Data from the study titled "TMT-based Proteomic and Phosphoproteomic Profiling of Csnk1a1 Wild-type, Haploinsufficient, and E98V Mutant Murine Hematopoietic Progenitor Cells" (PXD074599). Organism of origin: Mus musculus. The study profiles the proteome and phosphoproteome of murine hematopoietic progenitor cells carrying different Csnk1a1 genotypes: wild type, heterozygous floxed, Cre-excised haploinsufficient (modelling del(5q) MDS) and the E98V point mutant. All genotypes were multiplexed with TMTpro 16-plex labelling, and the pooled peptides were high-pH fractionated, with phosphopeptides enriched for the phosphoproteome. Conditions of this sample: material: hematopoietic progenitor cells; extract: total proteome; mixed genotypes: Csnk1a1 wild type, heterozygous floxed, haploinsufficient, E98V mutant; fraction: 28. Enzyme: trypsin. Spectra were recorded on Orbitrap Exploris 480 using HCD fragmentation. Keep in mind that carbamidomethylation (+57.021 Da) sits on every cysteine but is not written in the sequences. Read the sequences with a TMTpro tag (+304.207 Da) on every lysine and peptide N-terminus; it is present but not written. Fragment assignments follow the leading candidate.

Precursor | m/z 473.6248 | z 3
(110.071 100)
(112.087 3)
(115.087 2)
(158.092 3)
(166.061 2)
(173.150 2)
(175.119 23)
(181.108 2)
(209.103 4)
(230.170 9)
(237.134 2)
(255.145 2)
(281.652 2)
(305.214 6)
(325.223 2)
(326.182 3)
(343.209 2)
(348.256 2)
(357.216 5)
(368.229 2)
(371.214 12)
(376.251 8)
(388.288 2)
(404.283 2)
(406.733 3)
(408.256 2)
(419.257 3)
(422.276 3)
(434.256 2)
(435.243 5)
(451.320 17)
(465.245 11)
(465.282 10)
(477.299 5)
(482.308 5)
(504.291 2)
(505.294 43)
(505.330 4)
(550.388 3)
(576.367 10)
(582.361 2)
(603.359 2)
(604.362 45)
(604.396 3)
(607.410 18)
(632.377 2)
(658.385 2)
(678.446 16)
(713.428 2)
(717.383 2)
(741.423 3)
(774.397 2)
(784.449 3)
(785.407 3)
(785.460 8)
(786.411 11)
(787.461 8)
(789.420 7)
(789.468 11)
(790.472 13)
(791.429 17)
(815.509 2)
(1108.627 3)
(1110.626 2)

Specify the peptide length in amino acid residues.
The peptide has 8 residues.

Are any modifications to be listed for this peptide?
No, nothing to report.

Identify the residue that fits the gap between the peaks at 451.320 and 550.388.
The interval measures 99.068 and matches valine (V), residue mass 99.068.

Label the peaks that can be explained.
110.07 [imm(H)], 181.11 [int. HA-CO], 209.10 [int. HA], 237.13 [int. VH], 305.21 [intact tag], 348.26 [a1], 371.21 [b4^2+], 376.25 [b1], 406.73 [b5^2+], 408.26 [y5^2+], 435.24 [b6^2+], 451.32 [y1], 477.30 [a2], 505.29 [b2], 550.39 [y2], 576.37 [a3], 604.36 [b3], 607.41 [y3], 678.45 [y4], 713.43 [a4], 741.42 [b4], 815.51 [y5]

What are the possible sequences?
AEVHAGVK
Confidence: 0.99

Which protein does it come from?
Chondroitin sulfate N-acetylgalactosaminyltransferase 1 (Csgalnact1, Q8BJQ9), residues 129 to 136.

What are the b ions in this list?
b1, b2, b3, b4, b5 and b6.

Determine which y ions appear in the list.
y1, y2, y3, y4 and y5.

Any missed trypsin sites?
Zero missed sites.